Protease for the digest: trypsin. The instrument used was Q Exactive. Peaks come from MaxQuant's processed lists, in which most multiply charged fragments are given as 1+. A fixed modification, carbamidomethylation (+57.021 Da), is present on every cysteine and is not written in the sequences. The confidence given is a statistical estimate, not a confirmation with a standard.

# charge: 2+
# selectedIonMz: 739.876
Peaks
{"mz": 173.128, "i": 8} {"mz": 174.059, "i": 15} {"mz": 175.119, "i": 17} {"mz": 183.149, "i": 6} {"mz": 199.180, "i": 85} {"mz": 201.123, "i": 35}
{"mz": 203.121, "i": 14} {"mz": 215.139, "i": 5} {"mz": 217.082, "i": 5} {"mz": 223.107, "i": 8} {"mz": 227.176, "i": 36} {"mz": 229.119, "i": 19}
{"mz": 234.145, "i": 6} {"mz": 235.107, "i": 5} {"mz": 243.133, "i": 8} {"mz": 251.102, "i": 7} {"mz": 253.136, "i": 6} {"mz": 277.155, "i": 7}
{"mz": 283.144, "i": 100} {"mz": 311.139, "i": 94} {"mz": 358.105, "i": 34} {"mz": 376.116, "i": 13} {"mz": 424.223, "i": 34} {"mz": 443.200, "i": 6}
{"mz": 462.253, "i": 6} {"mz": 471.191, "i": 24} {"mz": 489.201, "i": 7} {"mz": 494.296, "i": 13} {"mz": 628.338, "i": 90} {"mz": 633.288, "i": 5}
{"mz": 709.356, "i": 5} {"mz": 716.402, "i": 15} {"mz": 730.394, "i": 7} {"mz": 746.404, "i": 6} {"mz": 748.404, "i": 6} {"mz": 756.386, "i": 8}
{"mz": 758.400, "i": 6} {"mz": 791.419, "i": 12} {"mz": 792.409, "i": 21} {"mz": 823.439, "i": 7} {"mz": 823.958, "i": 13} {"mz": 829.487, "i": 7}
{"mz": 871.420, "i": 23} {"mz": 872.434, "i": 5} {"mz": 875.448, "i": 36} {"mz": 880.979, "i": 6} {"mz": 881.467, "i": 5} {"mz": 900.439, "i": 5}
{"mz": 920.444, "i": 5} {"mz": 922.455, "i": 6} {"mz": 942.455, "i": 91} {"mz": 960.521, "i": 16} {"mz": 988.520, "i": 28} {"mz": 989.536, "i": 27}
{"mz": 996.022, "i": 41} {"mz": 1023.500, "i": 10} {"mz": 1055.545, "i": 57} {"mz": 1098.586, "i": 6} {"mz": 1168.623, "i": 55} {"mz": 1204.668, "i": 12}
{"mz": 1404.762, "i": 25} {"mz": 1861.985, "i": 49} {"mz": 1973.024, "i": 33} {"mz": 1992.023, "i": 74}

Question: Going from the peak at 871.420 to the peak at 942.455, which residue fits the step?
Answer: The separation is 71.035, consistent with alanine (A) at residue mass 71.037.

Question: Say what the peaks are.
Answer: 494.296 is y4, 756.386 is y6 +FD, 871.420 is y7 +D, 942.455 is y8 +A, 1055.545 is y9 +L, 1168.623 is y10 +L, 311.139 is b2 +FY, 424.223 is b3 +L, 283.144 is a2

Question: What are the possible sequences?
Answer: FYLLADFDAYLK - 90%

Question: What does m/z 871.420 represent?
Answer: m/z 871.420 is identified as y7, representing the last 7 residues (DFDAYLK), charge 1+.